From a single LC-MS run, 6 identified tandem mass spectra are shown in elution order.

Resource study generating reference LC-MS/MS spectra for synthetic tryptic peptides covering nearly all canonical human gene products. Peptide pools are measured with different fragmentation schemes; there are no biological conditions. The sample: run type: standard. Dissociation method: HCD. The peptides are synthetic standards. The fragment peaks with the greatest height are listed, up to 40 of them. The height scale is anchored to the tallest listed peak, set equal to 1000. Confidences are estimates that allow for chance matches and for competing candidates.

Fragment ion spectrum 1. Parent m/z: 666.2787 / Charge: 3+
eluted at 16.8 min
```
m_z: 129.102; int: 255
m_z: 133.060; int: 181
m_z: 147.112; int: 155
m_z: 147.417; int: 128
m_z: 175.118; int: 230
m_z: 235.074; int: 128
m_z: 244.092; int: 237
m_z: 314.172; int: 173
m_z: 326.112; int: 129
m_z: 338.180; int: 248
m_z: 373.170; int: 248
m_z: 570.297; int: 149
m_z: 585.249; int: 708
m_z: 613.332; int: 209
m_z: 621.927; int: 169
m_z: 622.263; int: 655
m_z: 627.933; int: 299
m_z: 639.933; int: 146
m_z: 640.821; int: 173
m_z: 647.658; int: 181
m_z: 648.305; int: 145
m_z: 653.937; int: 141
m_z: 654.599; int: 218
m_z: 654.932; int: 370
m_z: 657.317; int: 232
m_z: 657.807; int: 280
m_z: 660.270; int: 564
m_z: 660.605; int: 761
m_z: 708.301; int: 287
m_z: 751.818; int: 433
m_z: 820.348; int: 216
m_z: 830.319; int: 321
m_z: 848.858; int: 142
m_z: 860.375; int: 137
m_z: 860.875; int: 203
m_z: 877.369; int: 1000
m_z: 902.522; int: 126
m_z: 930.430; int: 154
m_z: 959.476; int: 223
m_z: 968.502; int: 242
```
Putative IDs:
1. DQGGHSGERPYEC(+57.02)GEYR (prob. 0.90)
Mods: carbamidomethylation on C13
Elemental formula: C81H117N27O31S
Bond coverage: 8 of 16
Precursor neutral mass: 1995.814 Da
Interpreted peaks:
```
m_z: 129.102; int: 255; annotation: ?
m_z: 133.060; int: 181; annotation: ?
m_z: 147.112; int: 155; annotation: ?
m_z: 147.417; int: 128; annotation: ?
m_z: 175.118; int: 230; annotation: y1+
m_z: 235.074; int: 128; annotation: ?
m_z: 244.092; int: 237; annotation: b2+
m_z: 314.172; int: 173; annotation: ?
m_z: 326.112; int: 129; annotation: ?
m_z: 338.180; int: 248; annotation: y2+
m_z: 373.170; int: 248; annotation: ?
m_z: 570.297; int: 149; annotation: ?
m_z: 585.249; int: 708; annotation: y15+++
m_z: 613.332; int: 209; annotation: ?
m_z: 621.927; int: 169; annotation: ?
m_z: 622.263; int: 655; annotation: ?
m_z: 627.933; int: 299; annotation: y16+++
m_z: 639.933; int: 146; annotation: ?
m_z: 640.821; int: 173; annotation: ?
m_z: 647.658; int: 181; annotation: ?
m_z: 648.305; int: 145; annotation: ?
m_z: 653.937; int: 141; annotation: ?
m_z: 654.599; int: 218; annotation: ?
m_z: 654.932; int: 370; annotation: ?
m_z: 657.317; int: 232; annotation: ?
m_z: 657.807; int: 280; annotation: ?
m_z: 660.270; int: 564; annotation: p-H2O+++
m_z: 660.605; int: 761; annotation: p-NH3+++
m_z: 708.301; int: 287; annotation: y11++
m_z: 751.818; int: 433; annotation: y12++
m_z: 820.348; int: 216; annotation: y13++
m_z: 830.319; int: 321; annotation: b15++
m_z: 848.858; int: 142; annotation: y14++
m_z: 860.375; int: 137; annotation: ?
m_z: 860.875; int: 203; annotation: ?
m_z: 877.369; int: 1000; annotation: y15++
m_z: 902.522; int: 126; annotation: ?
m_z: 930.430; int: 154; annotation: ?
m_z: 959.476; int: 223; annotation: ?
m_z: 968.502; int: 242; annotation: ?
```

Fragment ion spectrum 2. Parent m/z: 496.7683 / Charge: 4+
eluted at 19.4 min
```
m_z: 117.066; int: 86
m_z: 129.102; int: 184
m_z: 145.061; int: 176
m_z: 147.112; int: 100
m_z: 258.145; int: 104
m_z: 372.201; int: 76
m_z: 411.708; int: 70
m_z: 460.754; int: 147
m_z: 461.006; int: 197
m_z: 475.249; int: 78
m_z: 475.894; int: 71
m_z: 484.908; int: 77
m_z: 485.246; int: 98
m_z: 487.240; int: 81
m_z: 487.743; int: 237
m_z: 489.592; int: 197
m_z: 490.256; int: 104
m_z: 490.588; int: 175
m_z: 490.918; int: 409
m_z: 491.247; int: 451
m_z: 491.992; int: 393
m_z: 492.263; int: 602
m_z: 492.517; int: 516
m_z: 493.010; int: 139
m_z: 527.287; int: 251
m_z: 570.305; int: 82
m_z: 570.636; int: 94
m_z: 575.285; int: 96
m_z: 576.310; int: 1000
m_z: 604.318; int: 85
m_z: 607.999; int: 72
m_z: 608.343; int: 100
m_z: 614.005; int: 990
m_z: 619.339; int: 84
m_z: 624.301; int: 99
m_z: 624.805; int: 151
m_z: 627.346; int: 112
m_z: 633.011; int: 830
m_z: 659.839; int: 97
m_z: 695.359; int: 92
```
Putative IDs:
1. SGLFIHQKIHAQENPHK (prob. 0.90)
Mods: none
Elemental formula: C89H138N28O24
Bond coverage: 6 of 16
Precursor neutral mass: 1983.044 Da
Interpreted peaks:
```
m_z: 117.066; int: 86; annotation: a2+
m_z: 129.102; int: 184; annotation: y1-H2O+
m_z: 145.061; int: 176; annotation: b2+
m_z: 147.112; int: 100; annotation: y1+
m_z: 258.145; int: 104; annotation: b3+
m_z: 372.201; int: 76; annotation: ?
m_z: 411.708; int: 70; annotation: ?
m_z: 460.754; int: 147; annotation: y15++++
m_z: 461.006; int: 197; annotation: y15++++ isotope
m_z: 475.249; int: 78; annotation: ?
m_z: 475.894; int: 71; annotation: ?
m_z: 484.908; int: 77; annotation: ?
m_z: 485.246; int: 98; annotation: ?
m_z: 487.240; int: 81; annotation: ?
m_z: 487.743; int: 237; annotation: ?
m_z: 489.592; int: 197; annotation: y12+++
m_z: 490.256; int: 104; annotation: ?
m_z: 490.588; int: 175; annotation: ?
m_z: 490.918; int: 409; annotation: ?
m_z: 491.247; int: 451; annotation: ?
m_z: 491.992; int: 393; annotation: ?
m_z: 492.263; int: 602; annotation: p-H2O++++
m_z: 492.517; int: 516; annotation: p-NH3++++
m_z: 493.010; int: 139; annotation: ?
m_z: 527.287; int: 251; annotation: y13+++
m_z: 570.305; int: 82; annotation: ?
m_z: 570.636; int: 94; annotation: ?
m_z: 575.285; int: 96; annotation: ?
m_z: 576.310; int: 1000; annotation: y14+++
m_z: 604.318; int: 85; annotation: ?
m_z: 607.999; int: 72; annotation: ?
m_z: 608.343; int: 100; annotation: ?
m_z: 614.005; int: 990; annotation: y15+++
m_z: 619.339; int: 84; annotation: ?
m_z: 624.301; int: 99; annotation: ?
m_z: 624.805; int: 151; annotation: ?
m_z: 627.346; int: 112; annotation: ?
m_z: 633.011; int: 830; annotation: y16+++
m_z: 659.839; int: 97; annotation: ?
m_z: 695.359; int: 92; annotation: ?
```

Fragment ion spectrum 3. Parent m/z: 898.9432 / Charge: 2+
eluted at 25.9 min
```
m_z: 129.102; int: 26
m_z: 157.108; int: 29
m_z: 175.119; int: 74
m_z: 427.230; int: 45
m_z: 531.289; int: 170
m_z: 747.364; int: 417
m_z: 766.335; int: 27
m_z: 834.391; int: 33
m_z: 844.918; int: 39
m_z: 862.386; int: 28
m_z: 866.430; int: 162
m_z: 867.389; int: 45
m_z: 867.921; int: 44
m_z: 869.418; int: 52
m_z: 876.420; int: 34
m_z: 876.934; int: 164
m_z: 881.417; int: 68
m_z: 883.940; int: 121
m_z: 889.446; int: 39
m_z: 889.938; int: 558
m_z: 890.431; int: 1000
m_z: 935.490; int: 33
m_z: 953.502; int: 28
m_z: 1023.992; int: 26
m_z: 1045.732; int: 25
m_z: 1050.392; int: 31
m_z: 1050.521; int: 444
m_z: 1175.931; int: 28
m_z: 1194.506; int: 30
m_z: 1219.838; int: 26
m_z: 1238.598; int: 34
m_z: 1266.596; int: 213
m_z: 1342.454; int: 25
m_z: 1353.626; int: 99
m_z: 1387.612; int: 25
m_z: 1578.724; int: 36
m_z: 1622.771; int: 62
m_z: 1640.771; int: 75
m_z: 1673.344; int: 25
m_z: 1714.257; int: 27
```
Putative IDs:
1. RYGLISTGSDSESPATR (prob. 0.90)
Mods: none
Elemental formula: C74H121N23O29
Bond coverage: 7 of 16
Precursor neutral mass: 1795.872 Da
Interpreted peaks:
```
m_z: 129.102; int: 26; annotation: ?
m_z: 157.108; int: 29; annotation: y1-H2O+
m_z: 175.119; int: 74; annotation: y1+
m_z: 427.230; int: 45; annotation: y4-NH3+
m_z: 531.289; int: 170; annotation: y5+
m_z: 747.364; int: 417; annotation: y7+
m_z: 766.335; int: 27; annotation: ?
m_z: 834.391; int: 33; annotation: ?
m_z: 844.918; int: 39; annotation: ?
m_z: 862.386; int: 28; annotation: y8+
m_z: 866.430; int: 162; annotation: ?
m_z: 867.389; int: 45; annotation: ?
m_z: 867.921; int: 44; annotation: ?
m_z: 869.418; int: 52; annotation: ?
m_z: 876.420; int: 34; annotation: ?
m_z: 876.934; int: 164; annotation: ?
m_z: 881.417; int: 68; annotation: ?
m_z: 883.940; int: 121; annotation: ?
m_z: 889.446; int: 39; annotation: ?
m_z: 889.938; int: 558; annotation: p-H2O++
m_z: 890.431; int: 1000; annotation: p-NH3++
m_z: 935.490; int: 33; annotation: b9+
m_z: 953.502; int: 28; annotation: ?
m_z: 1023.992; int: 26; annotation: ?
m_z: 1045.732; int: 25; annotation: ?
m_z: 1050.392; int: 31; annotation: ?
m_z: 1050.521; int: 444; annotation: b10+
m_z: 1175.931; int: 28; annotation: ?
m_z: 1194.506; int: 30; annotation: y12+
m_z: 1219.838; int: 26; annotation: ?
m_z: 1238.598; int: 34; annotation: a12+
m_z: 1266.596; int: 213; annotation: b12+
m_z: 1342.454; int: 25; annotation: ?
m_z: 1353.626; int: 99; annotation: b13+
m_z: 1387.612; int: 25; annotation: ?
m_z: 1578.724; int: 36; annotation: ?
m_z: 1622.771; int: 62; annotation: b16+
m_z: 1640.771; int: 75; annotation: y16+
m_z: 1673.344; int: 25; annotation: ?
m_z: 1714.257; int: 27; annotation: ?
```

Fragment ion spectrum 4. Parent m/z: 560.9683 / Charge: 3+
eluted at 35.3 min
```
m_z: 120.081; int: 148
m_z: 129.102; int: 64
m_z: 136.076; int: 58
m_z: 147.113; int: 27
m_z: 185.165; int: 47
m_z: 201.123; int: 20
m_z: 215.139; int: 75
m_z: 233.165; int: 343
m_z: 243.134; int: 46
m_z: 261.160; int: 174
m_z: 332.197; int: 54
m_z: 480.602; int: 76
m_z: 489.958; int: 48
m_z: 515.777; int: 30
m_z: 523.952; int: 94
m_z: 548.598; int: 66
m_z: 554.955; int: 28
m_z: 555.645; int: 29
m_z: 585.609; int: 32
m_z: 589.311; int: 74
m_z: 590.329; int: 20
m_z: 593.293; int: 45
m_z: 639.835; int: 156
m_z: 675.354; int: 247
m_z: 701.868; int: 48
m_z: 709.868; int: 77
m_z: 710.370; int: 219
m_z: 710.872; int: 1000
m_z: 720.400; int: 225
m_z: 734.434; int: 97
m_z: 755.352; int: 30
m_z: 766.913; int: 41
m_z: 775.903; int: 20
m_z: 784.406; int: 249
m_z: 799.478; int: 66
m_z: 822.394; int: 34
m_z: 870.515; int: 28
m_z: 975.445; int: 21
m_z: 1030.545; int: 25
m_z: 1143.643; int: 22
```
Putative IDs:
1. IFAATFC(+57.02)APKAVSAAR (prob. 0.99)
Mods: carbamidomethylation on C7
Elemental formula: C76H121N21O20S
Bond coverage: 8 of 15
Precursor neutral mass: 1679.883 Da
Interpreted peaks:
```
m_z: 120.081; int: 148; annotation: immonium F
m_z: 129.102; int: 64; annotation: ?
m_z: 136.076; int: 58; annotation: ?
m_z: 147.113; int: 27; annotation: ?
m_z: 185.165; int: 47; annotation: ?
m_z: 201.123; int: 20; annotation: ?
m_z: 215.139; int: 75; annotation: ?
m_z: 233.165; int: 343; annotation: a2+
m_z: 243.134; int: 46; annotation: ?
m_z: 261.160; int: 174; annotation: b2+
m_z: 332.197; int: 54; annotation: b3+
m_z: 480.602; int: 76; annotation: ?
m_z: 489.958; int: 48; annotation: ?
m_z: 515.777; int: 30; annotation: y10++
m_z: 523.952; int: 94; annotation: ?
m_z: 548.598; int: 66; annotation: ?
m_z: 554.955; int: 28; annotation: ?
m_z: 555.645; int: 29; annotation: ?
m_z: 585.609; int: 32; annotation: ?
m_z: 589.311; int: 74; annotation: y11++
m_z: 590.329; int: 20; annotation: ?
m_z: 593.293; int: 45; annotation: ?
m_z: 639.835; int: 156; annotation: y12++
m_z: 675.354; int: 247; annotation: y13++
m_z: 701.868; int: 48; annotation: y14-H2O++
m_z: 709.868; int: 77; annotation: ?
m_z: 710.370; int: 219; annotation: ?
m_z: 710.872; int: 1000; annotation: y14++
m_z: 720.400; int: 225; annotation: ?
m_z: 734.434; int: 97; annotation: ?
m_z: 755.352; int: 30; annotation: ?
m_z: 766.913; int: 41; annotation: ?
m_z: 775.903; int: 20; annotation: ?
m_z: 784.406; int: 249; annotation: y15++
m_z: 799.478; int: 66; annotation: y8+
m_z: 822.394; int: 34; annotation: ?
m_z: 870.515; int: 28; annotation: y9+
m_z: 975.445; int: 21; annotation: ?
m_z: 1030.545; int: 25; annotation: y10+
m_z: 1143.643; int: 22; annotation: ?
```

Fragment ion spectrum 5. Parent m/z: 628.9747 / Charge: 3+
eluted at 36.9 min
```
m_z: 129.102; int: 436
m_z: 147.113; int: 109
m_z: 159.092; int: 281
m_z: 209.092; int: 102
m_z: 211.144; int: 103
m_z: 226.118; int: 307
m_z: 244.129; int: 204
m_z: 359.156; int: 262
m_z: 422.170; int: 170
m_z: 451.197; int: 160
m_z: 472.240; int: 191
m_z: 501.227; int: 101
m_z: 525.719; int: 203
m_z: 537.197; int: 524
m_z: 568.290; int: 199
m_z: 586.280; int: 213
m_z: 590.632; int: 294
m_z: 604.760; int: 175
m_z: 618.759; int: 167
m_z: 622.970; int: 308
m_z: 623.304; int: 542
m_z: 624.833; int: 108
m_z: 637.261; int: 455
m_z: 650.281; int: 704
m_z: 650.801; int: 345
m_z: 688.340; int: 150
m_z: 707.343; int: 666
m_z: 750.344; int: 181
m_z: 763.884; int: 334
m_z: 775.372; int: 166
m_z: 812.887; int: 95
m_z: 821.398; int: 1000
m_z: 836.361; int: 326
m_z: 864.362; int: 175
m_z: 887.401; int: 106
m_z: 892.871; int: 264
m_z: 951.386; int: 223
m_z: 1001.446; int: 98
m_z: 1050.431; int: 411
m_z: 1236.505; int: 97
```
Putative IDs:
1. DKDIIEAVNHIADC(+57.02)SGK (prob. 0.99)
Mods: carbamidomethylation on C14
Elemental formula: C78H129N23O29S
Bond coverage: 12 of 16
Precursor neutral mass: 1883.902 Da
Interpreted peaks:
```
m_z: 129.102; int: 436; annotation: y1-H2O+
m_z: 147.113; int: 109; annotation: y1+
m_z: 159.092; int: 281; annotation: ?
m_z: 209.092; int: 102; annotation: ?
m_z: 211.144; int: 103; annotation: ?
m_z: 226.118; int: 307; annotation: b2-H2O+
m_z: 244.129; int: 204; annotation: b2+
m_z: 359.156; int: 262; annotation: b3+
m_z: 422.170; int: 170; annotation: ?
m_z: 451.197; int: 160; annotation: y4+
m_z: 472.240; int: 191; annotation: b4+
m_z: 501.227; int: 101; annotation: y9++
m_z: 525.719; int: 203; annotation: ?
m_z: 537.197; int: 524; annotation: ?
m_z: 568.290; int: 199; annotation: b10++
m_z: 586.280; int: 213; annotation: y11++
m_z: 590.632; int: 294; annotation: y16+++
m_z: 604.760; int: 175; annotation: ?
m_z: 618.759; int: 167; annotation: ?
m_z: 622.970; int: 308; annotation: p-H2O+++
m_z: 623.304; int: 542; annotation: p-NH3+++
m_z: 624.833; int: 108; annotation: b11++
m_z: 637.261; int: 455; annotation: y6+
m_z: 650.281; int: 704; annotation: ?
m_z: 650.801; int: 345; annotation: y12++
m_z: 688.340; int: 150; annotation: ?
m_z: 707.343; int: 666; annotation: y13++
m_z: 750.344; int: 181; annotation: y7+
m_z: 763.884; int: 334; annotation: y14++
m_z: 775.372; int: 166; annotation: ?
m_z: 812.887; int: 95; annotation: y15-NH3++
m_z: 821.398; int: 1000; annotation: y15++
m_z: 836.361; int: 326; annotation: ?
m_z: 864.362; int: 175; annotation: ?
m_z: 887.401; int: 106; annotation: y8+
m_z: 892.871; int: 264; annotation: ?
m_z: 951.386; int: 223; annotation: ?
m_z: 1001.446; int: 98; annotation: y9+
m_z: 1050.431; int: 411; annotation: ?
m_z: 1236.505; int: 97; annotation: ?
```

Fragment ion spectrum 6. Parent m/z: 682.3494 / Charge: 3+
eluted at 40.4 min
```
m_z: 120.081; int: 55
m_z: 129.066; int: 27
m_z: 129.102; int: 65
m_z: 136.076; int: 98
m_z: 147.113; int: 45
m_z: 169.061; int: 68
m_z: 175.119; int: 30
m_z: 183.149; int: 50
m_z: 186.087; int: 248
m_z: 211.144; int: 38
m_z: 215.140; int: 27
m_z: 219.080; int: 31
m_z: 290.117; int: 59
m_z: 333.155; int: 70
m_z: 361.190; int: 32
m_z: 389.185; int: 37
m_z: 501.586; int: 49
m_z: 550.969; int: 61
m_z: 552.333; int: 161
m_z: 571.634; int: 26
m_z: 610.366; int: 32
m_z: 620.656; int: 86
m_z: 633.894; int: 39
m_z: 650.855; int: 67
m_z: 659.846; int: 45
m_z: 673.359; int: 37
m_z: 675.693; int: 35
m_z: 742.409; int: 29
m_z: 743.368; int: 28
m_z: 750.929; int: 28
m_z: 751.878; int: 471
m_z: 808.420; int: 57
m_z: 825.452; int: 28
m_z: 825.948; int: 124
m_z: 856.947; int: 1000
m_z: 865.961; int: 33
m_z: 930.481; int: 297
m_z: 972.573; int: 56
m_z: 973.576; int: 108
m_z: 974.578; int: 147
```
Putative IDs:
1. GQFPIPSITWEHTGRYR (prob. 0.90)
Mods: none
Elemental formula: C94H137N27O25
Bond coverage: 5 of 16
Precursor neutral mass: 2044.026 Da
Interpreted peaks:
```
m_z: 120.081; int: 55; annotation: immonium F
m_z: 129.066; int: 27; annotation: ?
m_z: 129.102; int: 65; annotation: ?
m_z: 136.076; int: 98; annotation: immonium Y
m_z: 147.113; int: 45; annotation: ?
m_z: 169.061; int: 68; annotation: b2-NH3+
m_z: 175.119; int: 30; annotation: y1+
m_z: 183.149; int: 50; annotation: internal PI-CO
m_z: 186.087; int: 248; annotation: b2+
m_z: 211.144; int: 38; annotation: internal PI
m_z: 215.140; int: 27; annotation: internal IT
m_z: 219.080; int: 31; annotation: ?
m_z: 290.117; int: 59; annotation: ?
m_z: 333.155; int: 70; annotation: b3+
m_z: 361.190; int: 32; annotation: ?
m_z: 389.185; int: 37; annotation: ?
m_z: 501.586; int: 49; annotation: ?
m_z: 550.969; int: 61; annotation: ?
m_z: 552.333; int: 161; annotation: ?
m_z: 571.634; int: 26; annotation: y14+++
m_z: 610.366; int: 32; annotation: ?
m_z: 620.656; int: 86; annotation: y15+++
m_z: 633.894; int: 39; annotation: ?
m_z: 650.855; int: 67; annotation: ?
m_z: 659.846; int: 45; annotation: ?
m_z: 673.359; int: 37; annotation: ?
m_z: 675.693; int: 35; annotation: ?
m_z: 742.409; int: 29; annotation: ?
m_z: 743.368; int: 28; annotation: y12-NH3++
m_z: 750.929; int: 28; annotation: ?
m_z: 751.878; int: 471; annotation: y12++
m_z: 808.420; int: 57; annotation: y13++
m_z: 825.452; int: 28; annotation: ?
m_z: 825.948; int: 124; annotation: ?
m_z: 856.947; int: 1000; annotation: y14++
m_z: 865.961; int: 33; annotation: ?
m_z: 930.481; int: 297; annotation: y15++
m_z: 972.573; int: 56; annotation: ?
m_z: 973.576; int: 108; annotation: ?
m_z: 974.578; int: 147; annotation: ?
```